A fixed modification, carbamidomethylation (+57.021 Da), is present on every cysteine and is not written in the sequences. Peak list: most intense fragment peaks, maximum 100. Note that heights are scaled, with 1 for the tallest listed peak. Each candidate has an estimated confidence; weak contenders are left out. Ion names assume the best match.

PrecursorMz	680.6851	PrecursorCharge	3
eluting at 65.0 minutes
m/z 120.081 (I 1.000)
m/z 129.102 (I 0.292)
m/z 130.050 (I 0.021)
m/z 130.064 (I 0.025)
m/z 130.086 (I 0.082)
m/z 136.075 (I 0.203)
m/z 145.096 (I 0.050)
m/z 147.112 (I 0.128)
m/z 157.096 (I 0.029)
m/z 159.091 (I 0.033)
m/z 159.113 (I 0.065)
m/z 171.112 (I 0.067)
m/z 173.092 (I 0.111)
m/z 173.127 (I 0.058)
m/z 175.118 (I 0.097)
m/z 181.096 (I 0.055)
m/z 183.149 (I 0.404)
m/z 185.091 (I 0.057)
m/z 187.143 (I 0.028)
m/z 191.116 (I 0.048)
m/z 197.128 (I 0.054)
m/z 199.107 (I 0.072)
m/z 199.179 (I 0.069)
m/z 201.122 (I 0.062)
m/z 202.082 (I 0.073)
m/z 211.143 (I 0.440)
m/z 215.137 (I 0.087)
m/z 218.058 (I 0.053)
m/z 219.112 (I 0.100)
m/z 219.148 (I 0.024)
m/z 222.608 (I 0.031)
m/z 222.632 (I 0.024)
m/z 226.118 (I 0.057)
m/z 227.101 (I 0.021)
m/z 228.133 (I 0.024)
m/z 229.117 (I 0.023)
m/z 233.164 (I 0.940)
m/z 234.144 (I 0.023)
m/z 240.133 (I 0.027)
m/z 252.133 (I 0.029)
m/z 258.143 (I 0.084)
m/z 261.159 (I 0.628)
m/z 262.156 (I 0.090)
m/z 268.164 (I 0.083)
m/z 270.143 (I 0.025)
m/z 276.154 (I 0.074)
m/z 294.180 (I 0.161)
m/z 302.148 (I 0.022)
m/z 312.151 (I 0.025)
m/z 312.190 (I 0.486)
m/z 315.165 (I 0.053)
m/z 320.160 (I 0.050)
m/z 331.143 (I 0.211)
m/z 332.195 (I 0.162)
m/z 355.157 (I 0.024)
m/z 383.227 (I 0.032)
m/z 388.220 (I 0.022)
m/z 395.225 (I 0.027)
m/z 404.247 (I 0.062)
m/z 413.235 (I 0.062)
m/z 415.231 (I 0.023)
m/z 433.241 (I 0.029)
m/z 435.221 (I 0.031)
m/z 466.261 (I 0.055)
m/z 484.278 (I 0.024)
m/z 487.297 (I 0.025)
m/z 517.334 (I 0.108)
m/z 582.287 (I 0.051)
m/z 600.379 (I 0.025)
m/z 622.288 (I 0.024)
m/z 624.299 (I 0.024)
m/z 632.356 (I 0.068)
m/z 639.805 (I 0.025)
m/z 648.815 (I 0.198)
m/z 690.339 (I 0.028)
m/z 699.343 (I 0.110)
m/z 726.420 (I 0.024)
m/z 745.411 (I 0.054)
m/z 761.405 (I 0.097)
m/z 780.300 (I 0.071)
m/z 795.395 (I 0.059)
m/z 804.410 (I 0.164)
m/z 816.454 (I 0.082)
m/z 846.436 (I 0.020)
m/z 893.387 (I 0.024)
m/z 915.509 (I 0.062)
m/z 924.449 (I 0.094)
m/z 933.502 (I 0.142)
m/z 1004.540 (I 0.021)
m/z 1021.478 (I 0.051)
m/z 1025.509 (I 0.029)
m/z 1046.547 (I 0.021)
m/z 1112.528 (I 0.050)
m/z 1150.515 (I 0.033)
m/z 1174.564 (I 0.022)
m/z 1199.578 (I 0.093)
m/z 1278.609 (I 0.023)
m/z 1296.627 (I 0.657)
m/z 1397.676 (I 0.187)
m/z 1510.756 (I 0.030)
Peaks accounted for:
120.08  imm F
129.10  y1-H2O
130.09  y1-NH3
136.08  imm Y
145.10  internal AT-CO
147.11  y1
157.10  internal PS-CO
171.11  internal TP-CO
173.09  internal AT
181.10  internal TP-H2O
183.15  internal PL-CO
185.09  internal PS
187.14  internal LT-CO
191.12  internal FA-CO
197.13  internal LT-H2O
199.11  internal TP
201.12  internal DL-CO
211.14  internal PL
215.14  internal LT
219.11  internal FA
229.12  internal DL
233.16  a2
252.13  internal ATP-H2O
258.14  y2-H2O
261.16  b2
270.14  internal ATP
276.15  y2
294.18  internal TPL-H2O
302.15  internal FAT-H2O
312.19  internal TPL
320.16  internal FAT
332.20  b3
383.23  internal ATPL
404.25  y3
413.24  internal TPLT
415.23  b4-H2O
433.24  b4
517.33  y4
632.36  y5
639.81  y11-H2O++
648.82  y11++
690.34  y12-H2O++
699.34  y12++
726.42  b7-H2O
761.41  y6
795.40  y14-H2O++
804.41  y14++
924.45  y7
1025.51  y8
1112.53  y9
1199.58  y10
1278.61  y11-H2O
1296.63  y11
1397.68  y12
1510.76  y13
Interpretation: LFATPLTPSSTYEDLKEK, 0.99
PTMs: none
Theoretical neutral mass: 2039.0463 Da
Mass error: -6.3 ppm
Matched intensity: 80%
Protein match: LEK1 (Cenpf, Q155P7)
Neutral mass: 2039.033 Da
Order not shown by the fragments: L1-F2

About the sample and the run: This sample is of Mus musculus origin. The digestion used trypsin. Note that the data were acquired on Q Exactive HF with HCD fragmentation.